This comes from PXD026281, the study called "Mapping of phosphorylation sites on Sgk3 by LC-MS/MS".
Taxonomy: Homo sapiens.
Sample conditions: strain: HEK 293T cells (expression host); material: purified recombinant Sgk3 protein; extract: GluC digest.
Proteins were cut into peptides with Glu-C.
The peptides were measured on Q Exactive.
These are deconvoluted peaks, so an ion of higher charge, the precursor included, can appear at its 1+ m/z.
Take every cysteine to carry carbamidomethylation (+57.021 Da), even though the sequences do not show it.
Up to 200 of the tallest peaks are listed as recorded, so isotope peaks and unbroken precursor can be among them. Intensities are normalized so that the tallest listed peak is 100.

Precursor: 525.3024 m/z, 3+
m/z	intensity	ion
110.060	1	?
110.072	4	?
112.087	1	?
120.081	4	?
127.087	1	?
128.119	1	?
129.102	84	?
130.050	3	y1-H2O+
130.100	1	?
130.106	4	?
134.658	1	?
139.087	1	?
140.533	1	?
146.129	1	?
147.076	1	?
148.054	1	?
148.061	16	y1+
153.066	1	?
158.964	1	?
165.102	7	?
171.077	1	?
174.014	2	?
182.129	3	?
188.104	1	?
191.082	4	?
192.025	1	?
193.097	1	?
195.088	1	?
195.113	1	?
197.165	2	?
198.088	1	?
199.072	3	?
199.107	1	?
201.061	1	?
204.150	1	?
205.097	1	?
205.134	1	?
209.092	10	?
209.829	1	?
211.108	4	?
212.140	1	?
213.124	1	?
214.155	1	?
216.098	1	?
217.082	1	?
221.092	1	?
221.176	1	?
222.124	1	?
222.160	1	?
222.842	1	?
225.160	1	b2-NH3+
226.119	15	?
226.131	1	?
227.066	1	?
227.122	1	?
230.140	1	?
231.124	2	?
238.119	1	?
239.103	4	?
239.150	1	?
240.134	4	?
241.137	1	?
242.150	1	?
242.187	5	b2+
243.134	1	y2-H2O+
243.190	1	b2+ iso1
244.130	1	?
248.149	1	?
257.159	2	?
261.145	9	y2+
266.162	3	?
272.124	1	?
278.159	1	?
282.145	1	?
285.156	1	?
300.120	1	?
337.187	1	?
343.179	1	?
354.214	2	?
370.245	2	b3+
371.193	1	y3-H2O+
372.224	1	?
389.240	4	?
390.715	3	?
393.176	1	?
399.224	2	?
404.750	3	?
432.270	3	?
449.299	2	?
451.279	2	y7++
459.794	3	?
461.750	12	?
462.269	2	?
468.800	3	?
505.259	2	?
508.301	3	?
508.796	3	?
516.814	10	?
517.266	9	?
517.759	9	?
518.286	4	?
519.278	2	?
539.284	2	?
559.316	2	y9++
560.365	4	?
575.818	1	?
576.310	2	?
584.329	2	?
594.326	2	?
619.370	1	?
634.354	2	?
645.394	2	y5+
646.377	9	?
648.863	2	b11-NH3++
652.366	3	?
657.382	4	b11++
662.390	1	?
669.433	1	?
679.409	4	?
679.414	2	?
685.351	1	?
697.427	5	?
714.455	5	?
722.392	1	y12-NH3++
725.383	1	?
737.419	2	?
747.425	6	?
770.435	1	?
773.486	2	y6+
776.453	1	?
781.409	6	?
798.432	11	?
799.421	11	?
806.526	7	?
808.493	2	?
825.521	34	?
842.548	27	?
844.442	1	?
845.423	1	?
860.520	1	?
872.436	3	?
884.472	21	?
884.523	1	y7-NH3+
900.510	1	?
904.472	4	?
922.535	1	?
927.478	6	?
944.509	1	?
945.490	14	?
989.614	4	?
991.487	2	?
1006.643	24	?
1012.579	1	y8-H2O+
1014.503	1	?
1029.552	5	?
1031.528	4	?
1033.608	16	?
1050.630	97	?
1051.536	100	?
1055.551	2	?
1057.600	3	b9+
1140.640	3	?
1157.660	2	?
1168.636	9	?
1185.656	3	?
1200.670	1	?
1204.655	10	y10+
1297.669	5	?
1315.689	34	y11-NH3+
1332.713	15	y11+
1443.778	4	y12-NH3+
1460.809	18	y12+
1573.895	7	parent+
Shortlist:
* LKQSSEQKKKQIE (confidence 0.99)
Calculated mass: 1572.8835 Da | Precursor mass error: +1.2 ppm | Intensity explained: 16% | Bond coverage: 10 of 12 | Species: Homo sapiens | Observed mass: 1572.885 Da | Order taken from the database: S5-E6, K10-Q11